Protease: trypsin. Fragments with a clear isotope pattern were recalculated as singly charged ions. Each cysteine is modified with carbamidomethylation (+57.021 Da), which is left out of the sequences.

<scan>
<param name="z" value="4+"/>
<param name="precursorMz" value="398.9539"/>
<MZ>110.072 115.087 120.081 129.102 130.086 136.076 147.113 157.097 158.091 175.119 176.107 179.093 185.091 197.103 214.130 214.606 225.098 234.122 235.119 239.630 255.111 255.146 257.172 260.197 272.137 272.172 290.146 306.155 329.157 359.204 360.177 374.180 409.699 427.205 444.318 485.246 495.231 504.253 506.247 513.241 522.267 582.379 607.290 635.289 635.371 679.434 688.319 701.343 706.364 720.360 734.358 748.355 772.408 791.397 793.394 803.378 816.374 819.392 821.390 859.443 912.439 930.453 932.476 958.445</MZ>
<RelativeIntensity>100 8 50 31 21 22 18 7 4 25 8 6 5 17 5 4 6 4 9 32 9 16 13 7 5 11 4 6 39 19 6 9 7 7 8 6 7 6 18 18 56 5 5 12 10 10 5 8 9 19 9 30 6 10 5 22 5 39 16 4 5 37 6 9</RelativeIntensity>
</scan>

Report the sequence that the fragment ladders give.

Precursor m/z 398.9539 at 4+ works out to 1591.786 Da neutral mass.

From the C-terminus, the y series, with water plus one proton (19.018) as its origin:
y1 175.119: +156.101 = R
y2 272.172: +97.053 = P
y3 359.204: +87.032 = S
y4 522.267: +163.063 = Y
y6 772.408: +250.141 = perhaps H + L/I (order unknown)
y7 859.443: +87.035 = S
Taking the last y ion from MH+ leaves 733.35 = an unassigned stretch

b series, read from the N-terminus, beginning at a proton (1.007):
b2 272.137: +271.130 = perhaps D + R (order unknown)
b4 506.247: +234.110 = perhaps A + Y, or F + S, or H + P (order unknown)
b5 635.289: +129.042 = E
b6 734.358: +99.069 = V
b7 821.390: +87.032 = S
b8 958.445: +137.055 = H

Between the cleavages of b 958.445 and y 522.267, by the precursor mass: 113.09 = L/I

From these steps alone: [271.130][234.110]EVSHLYSPR. L is written for L/I.

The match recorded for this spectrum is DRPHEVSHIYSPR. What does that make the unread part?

DR accounts for the 271.130 gap (calc. 271.128).
PH accounts for the 234.110 gap (calc. 234.112).
The whole peptide comes to 1591.786 Da, against 1591.786 measured.

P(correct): 0.99
What each peak is:
H immonium	110.072
Y immonium	136.076
y1-NH3	158.091
y1	175.119
b2-NH3	255.111
y2-NH3	255.146
b2	272.137
y2	272.172
y3	359.204
y4-H2O	504.253
b4	506.247
y4	522.267
a5	607.290
b5	635.289
a6	706.364
b6	734.358
y6	772.408
a7	793.394
b7-H2O	803.378
b7	821.390
y7	859.443
a8	930.453
b8	958.445